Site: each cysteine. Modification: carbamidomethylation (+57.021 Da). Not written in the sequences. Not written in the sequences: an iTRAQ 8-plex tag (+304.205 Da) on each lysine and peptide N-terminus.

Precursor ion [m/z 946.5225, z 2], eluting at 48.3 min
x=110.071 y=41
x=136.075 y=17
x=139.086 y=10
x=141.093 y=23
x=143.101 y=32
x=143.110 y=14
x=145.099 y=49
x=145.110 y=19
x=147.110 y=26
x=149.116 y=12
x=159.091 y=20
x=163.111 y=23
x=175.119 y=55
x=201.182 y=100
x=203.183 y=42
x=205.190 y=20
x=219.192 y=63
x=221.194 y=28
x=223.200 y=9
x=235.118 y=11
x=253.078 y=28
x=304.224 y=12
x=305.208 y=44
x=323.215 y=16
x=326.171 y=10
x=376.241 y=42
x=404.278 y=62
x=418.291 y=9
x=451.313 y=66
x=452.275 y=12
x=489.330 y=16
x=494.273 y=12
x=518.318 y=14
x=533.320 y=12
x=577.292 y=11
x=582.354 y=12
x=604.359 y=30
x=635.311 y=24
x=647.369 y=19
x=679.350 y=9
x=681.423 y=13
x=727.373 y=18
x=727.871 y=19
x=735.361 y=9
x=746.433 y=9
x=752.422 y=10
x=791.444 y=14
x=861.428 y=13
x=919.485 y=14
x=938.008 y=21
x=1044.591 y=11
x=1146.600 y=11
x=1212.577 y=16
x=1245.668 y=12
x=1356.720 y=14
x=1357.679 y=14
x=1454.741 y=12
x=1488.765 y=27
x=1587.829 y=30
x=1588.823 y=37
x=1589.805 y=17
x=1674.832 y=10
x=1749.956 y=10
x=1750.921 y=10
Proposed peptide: VNEVNLAIASTVSDR
Probability: 99%
Modifications: only the fixed ones
Chemical formula: C73[13C]7H138N23[15N]O28
Intensity explained: 22%
Cleavages seen: 9 of 14
Interpreted peaks:
  404.278 b1
  175.119 y1
  1488.765 y14
  938.008 p-NH3++
  647.369 b3
  919.485 y9
  518.318 b2
  1357.679 y13-NH3
  1356.720 y13-H2O
  1245.668 y12
  1146.600 y11
  1044.591 b7
  577.292 y5
  735.361 y7
  746.433 b4
  679.350 y13-NH3++

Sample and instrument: Material from Penaeus vannamei was analysed. Experimental condition: material: hepatopancreas; treatment: white spot syndrome virus infection; time: 12 h post infection. The protein sample was treated with trypsin for digestion. Measured on Q Exactive HF.